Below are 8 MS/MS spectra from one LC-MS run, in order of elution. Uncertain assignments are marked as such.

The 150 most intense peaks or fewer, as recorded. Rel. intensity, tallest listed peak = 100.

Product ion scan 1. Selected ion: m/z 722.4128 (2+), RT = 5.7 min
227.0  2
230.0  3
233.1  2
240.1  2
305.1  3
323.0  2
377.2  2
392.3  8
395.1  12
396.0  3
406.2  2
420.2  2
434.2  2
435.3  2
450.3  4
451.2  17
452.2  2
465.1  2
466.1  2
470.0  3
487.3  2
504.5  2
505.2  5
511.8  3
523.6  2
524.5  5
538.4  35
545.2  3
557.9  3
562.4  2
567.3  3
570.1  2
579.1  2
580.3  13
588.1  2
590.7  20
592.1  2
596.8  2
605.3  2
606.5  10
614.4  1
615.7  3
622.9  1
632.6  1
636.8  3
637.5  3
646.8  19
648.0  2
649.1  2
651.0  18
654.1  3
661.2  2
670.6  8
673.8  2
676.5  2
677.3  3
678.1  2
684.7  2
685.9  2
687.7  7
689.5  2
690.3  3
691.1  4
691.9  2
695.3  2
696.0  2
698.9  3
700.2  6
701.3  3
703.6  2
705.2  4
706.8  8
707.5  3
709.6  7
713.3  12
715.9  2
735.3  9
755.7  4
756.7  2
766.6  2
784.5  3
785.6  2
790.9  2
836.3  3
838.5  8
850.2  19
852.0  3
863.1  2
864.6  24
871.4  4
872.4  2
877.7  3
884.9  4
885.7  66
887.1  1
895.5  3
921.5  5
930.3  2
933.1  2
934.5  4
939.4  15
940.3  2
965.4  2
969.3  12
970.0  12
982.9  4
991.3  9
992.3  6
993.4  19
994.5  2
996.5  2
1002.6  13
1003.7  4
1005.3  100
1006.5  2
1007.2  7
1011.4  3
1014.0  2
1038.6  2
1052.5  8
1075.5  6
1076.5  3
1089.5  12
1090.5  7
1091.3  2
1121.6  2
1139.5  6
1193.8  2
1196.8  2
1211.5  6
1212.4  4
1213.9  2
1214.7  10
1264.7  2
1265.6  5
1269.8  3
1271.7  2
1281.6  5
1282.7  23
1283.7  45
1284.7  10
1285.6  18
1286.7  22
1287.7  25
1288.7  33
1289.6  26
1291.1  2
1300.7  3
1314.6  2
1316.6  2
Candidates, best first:
- [+304.2054]-SLTEEEK[+304.2054] (0.55)
- [+304.2054]-SITEEEK[+304.2054] (0.35)
The sequence fits with Ile and with Leu.
Peak annotations (first sequence): b(1) = 392.3, y(1) = 451.2, y(1) iso1 = 452.2, b(2)-H2O = 487.3, b(2) = 505.2, y(2) = 580.3, b(3) = 606.5, p-H2O^2 = 713.3, b(4) = 735.3, y(4) = 838.5, y(5) = 939.4, y(5) iso1 = 940.3, b(6) = 993.4, b(6) iso1 = 994.5, y(6) = 1052.5

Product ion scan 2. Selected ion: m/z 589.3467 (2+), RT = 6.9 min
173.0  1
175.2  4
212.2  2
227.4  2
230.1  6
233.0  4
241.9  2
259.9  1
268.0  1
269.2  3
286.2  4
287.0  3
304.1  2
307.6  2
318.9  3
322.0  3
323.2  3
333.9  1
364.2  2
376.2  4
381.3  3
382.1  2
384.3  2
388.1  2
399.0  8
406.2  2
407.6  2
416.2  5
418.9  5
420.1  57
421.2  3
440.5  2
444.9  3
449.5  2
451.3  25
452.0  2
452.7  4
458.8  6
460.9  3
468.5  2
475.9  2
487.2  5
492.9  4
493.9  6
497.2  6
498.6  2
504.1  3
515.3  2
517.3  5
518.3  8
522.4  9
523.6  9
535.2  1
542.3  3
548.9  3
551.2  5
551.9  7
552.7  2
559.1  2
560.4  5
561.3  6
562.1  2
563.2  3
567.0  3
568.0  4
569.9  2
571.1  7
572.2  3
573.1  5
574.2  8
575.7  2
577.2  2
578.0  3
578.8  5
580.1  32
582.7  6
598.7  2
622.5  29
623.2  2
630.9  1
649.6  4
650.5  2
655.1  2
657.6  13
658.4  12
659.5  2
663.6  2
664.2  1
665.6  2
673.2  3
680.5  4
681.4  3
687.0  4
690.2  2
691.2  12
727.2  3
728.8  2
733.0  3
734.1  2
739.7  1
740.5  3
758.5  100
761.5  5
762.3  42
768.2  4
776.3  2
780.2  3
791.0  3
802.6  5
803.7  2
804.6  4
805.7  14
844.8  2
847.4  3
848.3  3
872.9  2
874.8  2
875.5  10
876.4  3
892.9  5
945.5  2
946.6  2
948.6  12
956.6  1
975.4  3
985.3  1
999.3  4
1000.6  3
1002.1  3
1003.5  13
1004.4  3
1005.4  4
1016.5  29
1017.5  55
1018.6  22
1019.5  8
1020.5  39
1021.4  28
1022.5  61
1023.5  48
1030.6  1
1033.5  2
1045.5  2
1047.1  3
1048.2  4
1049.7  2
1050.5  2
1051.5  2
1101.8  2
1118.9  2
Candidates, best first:
- [+304.2054]-DASLALQR (0.98)
Chemical formula: C43[13C]7H88N15[15N]O16 | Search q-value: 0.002 | Organism: Saccharomyces cerevisiae
Peak annotations: y(1) = 175.2, y(3) = 416.2, b(1) = 420.1, b(1) iso1 = 421.2, y(4) = 487.2, p-H2O^2 = 580.1, b(4) = 691.2, y(7) = 758.5, b(5) = 762.3, b(6) = 875.5, b(6) iso1 = 876.4, b(7) = 1003.5, b(7) iso1 = 1004.4

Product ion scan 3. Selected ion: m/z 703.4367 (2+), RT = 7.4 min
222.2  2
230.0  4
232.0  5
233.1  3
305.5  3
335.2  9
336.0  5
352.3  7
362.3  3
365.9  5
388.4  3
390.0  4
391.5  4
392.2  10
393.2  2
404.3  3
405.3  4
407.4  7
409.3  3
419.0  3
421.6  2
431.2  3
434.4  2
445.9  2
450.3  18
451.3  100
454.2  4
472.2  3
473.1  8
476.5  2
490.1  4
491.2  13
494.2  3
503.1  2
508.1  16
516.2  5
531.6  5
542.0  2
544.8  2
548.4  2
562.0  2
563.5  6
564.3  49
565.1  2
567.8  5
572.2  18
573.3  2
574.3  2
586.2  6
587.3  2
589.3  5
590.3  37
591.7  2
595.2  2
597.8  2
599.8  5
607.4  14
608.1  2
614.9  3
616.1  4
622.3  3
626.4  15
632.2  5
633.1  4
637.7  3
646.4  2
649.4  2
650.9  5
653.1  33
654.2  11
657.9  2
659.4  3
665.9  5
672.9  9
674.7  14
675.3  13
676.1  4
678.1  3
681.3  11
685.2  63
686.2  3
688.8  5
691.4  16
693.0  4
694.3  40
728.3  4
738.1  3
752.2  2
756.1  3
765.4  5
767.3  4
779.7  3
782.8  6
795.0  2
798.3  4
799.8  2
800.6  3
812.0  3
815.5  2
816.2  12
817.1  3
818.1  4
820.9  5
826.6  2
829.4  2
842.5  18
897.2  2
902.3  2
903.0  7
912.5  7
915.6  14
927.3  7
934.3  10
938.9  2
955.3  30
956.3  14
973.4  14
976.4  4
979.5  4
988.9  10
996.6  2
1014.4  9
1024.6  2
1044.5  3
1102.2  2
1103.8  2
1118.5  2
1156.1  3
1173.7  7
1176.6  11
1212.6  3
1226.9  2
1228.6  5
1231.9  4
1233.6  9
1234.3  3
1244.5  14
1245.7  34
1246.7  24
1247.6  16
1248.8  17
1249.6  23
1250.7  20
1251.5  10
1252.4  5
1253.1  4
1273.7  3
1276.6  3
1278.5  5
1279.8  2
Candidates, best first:
- [+304.2054]-SVVDHIK[+304.2054] (0.85)
- other (0.15)
Chemical formula: C49[13C]14H108N16[15N]2O17 | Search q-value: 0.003 | Organism: Saccharomyces cerevisiae
Peak annotations: b(1) = 392.2, b(1) iso1 = 393.2, y(1) = 451.3, b(2)-H2O = 473.1, b(2) = 491.2, y(6)^2 = 508.1, y(2) = 564.3, y(2) iso1 = 565.1, b(3)-H2O = 572.2, b(3)-H2O iso1 = 573.3, b(3) = 590.3, p-H2O^2 = 694.3, b(5) = 842.5, y(5) = 915.6, b(6) = 955.3, b(6) iso1 = 956.3, y(6)-H2O = 996.6, y(6) = 1014.4

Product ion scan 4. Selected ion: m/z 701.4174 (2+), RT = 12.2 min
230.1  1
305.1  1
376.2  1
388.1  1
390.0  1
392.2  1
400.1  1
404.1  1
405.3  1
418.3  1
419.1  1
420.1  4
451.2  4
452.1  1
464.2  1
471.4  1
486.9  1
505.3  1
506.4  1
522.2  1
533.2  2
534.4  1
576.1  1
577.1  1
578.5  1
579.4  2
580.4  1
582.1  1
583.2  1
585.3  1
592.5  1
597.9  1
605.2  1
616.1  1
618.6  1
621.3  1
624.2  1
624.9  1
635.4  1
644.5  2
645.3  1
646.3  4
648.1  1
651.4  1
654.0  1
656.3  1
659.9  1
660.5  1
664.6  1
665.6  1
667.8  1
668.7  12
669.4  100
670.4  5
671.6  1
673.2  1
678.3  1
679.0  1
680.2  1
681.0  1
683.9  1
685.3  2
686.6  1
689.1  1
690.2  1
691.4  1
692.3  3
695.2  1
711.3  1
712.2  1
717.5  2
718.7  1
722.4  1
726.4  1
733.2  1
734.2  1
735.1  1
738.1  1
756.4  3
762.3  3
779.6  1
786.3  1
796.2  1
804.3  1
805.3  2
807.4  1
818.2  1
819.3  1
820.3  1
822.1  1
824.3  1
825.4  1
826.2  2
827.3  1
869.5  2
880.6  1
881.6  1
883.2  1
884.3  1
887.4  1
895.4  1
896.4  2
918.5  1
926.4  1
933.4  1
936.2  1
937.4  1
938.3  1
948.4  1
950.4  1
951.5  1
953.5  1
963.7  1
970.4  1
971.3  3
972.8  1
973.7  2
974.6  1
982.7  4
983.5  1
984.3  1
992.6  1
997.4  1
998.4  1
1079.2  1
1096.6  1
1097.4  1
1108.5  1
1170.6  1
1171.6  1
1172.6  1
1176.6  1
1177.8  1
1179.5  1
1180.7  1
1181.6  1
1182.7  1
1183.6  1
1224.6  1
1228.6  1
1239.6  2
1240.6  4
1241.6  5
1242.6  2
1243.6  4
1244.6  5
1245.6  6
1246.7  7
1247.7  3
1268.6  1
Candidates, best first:
- [+304.2054]-DILASM[+15.9949]K[+304.2054] (0.99)
Chemical formula: C47[13C]14H108N14[15N]2O18S | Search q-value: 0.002 | Organism: Saccharomyces cerevisiae
Peak annotations: b(1) = 420.1, y(1) = 451.2, y(1) iso1 = 452.1, b(2) = 533.2, b(2) iso1 = 534.4, b(3) = 646.3, y(3) = 685.3, p-H2O^2 = 692.3, b(4) = 717.5, b(4) iso1 = 718.7, y(4) = 756.4, y(5) = 869.5

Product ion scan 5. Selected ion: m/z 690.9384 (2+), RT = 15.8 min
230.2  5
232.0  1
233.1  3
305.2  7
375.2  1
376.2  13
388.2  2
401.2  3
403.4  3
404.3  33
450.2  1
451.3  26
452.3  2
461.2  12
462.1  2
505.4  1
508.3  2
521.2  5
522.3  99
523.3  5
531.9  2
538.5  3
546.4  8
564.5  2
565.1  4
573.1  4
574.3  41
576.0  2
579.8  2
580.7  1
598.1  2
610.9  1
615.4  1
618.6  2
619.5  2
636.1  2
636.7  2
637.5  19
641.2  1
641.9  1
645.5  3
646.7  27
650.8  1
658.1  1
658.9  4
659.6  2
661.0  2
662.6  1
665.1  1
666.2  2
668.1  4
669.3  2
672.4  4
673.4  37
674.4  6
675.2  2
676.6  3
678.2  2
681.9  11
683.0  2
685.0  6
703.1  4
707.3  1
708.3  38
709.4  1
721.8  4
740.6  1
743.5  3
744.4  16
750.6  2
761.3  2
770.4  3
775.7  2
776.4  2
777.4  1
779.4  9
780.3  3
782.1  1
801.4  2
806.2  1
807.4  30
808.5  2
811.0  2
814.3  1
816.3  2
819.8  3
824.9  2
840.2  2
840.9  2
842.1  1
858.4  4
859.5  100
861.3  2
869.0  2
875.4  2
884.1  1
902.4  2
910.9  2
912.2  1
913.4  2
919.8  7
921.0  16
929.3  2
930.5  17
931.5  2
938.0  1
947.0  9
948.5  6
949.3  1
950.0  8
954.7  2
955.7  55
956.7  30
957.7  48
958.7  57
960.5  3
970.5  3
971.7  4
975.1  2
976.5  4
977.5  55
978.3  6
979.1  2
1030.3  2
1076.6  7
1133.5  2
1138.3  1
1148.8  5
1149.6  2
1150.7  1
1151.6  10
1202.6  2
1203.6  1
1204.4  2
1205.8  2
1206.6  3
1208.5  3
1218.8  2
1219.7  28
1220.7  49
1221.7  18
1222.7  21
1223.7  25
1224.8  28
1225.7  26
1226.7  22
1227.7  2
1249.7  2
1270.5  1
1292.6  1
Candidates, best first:
- [+304.2054]-VGLVADAK[+304.2054] (0.99)
Chemical formula: C48[13C]14H109N15[15N]2O17 | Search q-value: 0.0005 | Organism: Saccharomyces cerevisiae
Peak annotations: a(1) = 376.2, b(1) or y(5)^2 = 404.3, y(1) = 451.3, y(1) iso1 = 452.3, b(2) = 461.2, b(2) iso1 = 462.1, y(2) = 522.3, y(2) iso1 = 523.3, a(3) = 546.4, b(3) = 574.3, y(3) = 637.5, b(4) = 673.4, b(4) iso1 = 674.4, p-H2O^2 = 681.9, y(4) = 708.3, y(4) iso1 = 709.4, b(5) = 744.4, y(5) = 807.4, y(5) iso1 = 808.5, b(6) = 859.5, b(7) = 930.5, b(7) iso1 = 931.5, y(7)-NH3 = 960.5, y(7) = 977.5

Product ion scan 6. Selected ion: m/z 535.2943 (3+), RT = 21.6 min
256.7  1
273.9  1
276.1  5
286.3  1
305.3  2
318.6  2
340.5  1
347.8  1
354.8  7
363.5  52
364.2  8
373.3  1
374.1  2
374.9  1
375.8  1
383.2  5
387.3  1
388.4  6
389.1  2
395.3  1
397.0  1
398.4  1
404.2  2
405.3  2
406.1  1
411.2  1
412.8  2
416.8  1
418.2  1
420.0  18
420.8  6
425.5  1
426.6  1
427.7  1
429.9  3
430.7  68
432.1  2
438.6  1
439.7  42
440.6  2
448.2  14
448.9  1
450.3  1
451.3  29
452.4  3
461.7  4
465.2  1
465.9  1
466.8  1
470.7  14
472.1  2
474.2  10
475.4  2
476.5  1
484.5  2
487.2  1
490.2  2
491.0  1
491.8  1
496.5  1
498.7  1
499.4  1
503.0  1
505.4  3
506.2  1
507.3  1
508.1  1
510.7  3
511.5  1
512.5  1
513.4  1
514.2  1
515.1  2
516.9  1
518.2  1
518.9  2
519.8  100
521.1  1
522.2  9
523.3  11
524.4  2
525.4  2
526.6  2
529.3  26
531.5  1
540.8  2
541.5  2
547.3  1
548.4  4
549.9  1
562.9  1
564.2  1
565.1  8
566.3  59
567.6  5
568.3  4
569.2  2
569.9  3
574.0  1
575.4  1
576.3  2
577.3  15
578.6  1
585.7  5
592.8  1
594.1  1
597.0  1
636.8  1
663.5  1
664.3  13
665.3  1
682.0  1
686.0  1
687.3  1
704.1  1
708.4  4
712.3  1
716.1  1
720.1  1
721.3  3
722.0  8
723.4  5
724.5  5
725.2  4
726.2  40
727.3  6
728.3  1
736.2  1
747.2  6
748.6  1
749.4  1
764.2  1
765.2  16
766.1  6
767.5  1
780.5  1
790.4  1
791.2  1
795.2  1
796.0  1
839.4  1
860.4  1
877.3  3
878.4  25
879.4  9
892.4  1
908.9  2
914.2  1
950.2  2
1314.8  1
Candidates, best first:
- [+304.2054]-DLMTLC[+57.0215]DK[+304.2054] (0.99)
Chemical formula: C54[13C]14H118N16[15N]2O21S2 | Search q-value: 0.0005 | Organism: Saccharomyces cerevisiae
Peak annotations: y(3)^2 = 363.5, b(4)^2 = 383.2, b(1) or y(4)^2 = 420.0, b(5)-H2O^2 = 430.7, b(5)^2 = 439.7, y(1) = 451.3, y(1) iso1 = 452.4, y(5)-H2O^2 = 461.7, y(5)^2 = 470.7, b(6)-H2O^2 = 510.7, b(6)^2 = 519.8, p-H2O^3 = 529.3, y(2)-H2O = 548.4, y(2) = 566.3, b(7)-H2O^2 = 568.3, b(7)^2 = 577.3, b(3) = 664.3, b(3) iso1 = 665.3, y(3)-H2O = 708.4, y(3) = 726.2, y(3) iso1 = 727.3, b(4)-H2O = 747.2, b(4) = 765.2, b(4) iso1 = 766.1, b(5) = 878.4, b(5) iso1 = 879.4

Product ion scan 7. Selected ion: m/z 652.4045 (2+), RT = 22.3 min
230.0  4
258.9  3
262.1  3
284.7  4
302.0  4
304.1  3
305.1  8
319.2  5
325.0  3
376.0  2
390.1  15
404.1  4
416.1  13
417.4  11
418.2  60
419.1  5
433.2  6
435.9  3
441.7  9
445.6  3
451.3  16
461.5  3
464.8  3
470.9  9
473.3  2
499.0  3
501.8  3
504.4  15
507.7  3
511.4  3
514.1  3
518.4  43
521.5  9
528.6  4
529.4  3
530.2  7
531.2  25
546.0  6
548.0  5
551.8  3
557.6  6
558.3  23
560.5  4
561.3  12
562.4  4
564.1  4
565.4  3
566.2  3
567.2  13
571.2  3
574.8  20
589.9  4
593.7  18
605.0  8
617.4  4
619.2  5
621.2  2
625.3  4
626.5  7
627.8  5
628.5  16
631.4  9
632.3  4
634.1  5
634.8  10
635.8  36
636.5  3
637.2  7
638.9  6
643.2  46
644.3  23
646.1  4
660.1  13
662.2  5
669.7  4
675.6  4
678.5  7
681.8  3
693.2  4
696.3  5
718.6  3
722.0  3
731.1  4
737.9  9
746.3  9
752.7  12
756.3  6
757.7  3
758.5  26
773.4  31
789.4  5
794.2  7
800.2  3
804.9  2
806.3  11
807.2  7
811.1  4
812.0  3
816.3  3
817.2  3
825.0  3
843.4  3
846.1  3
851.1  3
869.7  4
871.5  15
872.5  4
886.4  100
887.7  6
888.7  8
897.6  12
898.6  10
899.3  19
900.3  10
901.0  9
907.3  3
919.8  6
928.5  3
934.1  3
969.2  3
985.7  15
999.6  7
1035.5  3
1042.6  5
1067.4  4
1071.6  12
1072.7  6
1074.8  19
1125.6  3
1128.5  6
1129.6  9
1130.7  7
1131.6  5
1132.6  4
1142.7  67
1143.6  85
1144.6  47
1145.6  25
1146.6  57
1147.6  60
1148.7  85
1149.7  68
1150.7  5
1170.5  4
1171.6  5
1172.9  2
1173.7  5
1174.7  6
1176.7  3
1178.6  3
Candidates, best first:
- [+304.2054]-ILLNINGSR (0.99)
Chemical formula: C50[13C]7H102N17[15N]O16 | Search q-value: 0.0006 | Organism: Saccharomyces cerevisiae
Peak annotations: y(2) = 262.1, y(3)-NH3 = 302.0, y(3) = 319.2, a(1) = 390.1, y(4)-NH3 = 416.1, b(1) = 418.2, b(1) iso1 = 419.1, b(2) = 531.2, p-H2O^2 = 643.2, y(6) = 660.1, y(7)-NH3 = 756.3, b(4) = 758.5, y(7) = 773.4, b(5) = 871.5, b(5) iso1 = 872.5, y(8) = 886.4, b(6) = 985.7, b(7) = 1042.6, b(8) = 1129.6, b(8) iso1 = 1130.7

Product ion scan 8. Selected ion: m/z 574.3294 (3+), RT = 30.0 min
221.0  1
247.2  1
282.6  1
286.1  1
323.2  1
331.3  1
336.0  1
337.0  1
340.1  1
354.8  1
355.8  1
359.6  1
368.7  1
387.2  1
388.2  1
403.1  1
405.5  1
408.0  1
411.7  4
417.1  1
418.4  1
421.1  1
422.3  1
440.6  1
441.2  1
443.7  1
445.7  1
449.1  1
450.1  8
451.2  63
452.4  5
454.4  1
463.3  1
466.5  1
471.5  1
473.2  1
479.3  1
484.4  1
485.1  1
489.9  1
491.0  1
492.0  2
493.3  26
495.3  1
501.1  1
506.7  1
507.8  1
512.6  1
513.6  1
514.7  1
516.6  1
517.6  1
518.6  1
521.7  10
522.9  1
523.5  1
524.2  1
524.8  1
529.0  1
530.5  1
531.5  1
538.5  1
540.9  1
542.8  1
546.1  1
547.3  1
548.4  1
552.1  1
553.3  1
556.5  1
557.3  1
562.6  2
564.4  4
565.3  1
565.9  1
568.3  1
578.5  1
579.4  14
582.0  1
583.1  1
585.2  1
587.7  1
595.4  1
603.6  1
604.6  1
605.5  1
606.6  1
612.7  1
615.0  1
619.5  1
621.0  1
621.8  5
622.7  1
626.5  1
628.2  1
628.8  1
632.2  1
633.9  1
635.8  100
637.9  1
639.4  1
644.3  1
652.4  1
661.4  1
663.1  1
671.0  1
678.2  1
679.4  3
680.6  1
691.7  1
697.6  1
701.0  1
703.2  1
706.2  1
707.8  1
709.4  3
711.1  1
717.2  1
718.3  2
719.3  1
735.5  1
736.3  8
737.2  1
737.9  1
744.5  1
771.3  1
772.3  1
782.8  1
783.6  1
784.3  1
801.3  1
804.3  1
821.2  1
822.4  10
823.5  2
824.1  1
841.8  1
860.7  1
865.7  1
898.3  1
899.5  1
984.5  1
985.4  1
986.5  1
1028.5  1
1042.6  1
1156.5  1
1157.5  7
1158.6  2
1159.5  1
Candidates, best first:
- [+304.2054]-FQELYGDIK[+304.2054] (0.99)
Chemical formula: C66[13C]14H125N17[15N]2O22 | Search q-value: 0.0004 | Organism: Saccharomyces cerevisiae
Peak annotations: b(4)^2 = 411.7, y(5)^2 = 450.1, y(1) = 451.2, b(5)^2 = 493.3, b(6)^2 = 521.7, y(2) = 564.4, y(2) iso1 = 565.3, b(7)^2 = 579.4, b(8)^2 or y(8)^2 = 635.8, y(3) = 679.4, b(3) = 709.4, y(4)-H2O = 718.3, y(4)-H2O iso1 = 719.3, y(4) = 736.3, y(4) iso1 = 737.2, b(4) = 822.4, b(4) iso1 = 823.5, b(7) = 1157.5, b(7) iso1 = 1158.6

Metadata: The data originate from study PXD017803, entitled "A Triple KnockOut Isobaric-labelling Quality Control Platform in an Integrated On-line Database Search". Sample organism: Saccharomyces cerevisiae. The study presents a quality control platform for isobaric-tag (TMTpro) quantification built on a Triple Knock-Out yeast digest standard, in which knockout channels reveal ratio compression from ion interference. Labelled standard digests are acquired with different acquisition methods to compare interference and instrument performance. Digestion: trypsin. Note that fragmentation was by CID. Fragment m/z values are accurate only to about 0.5.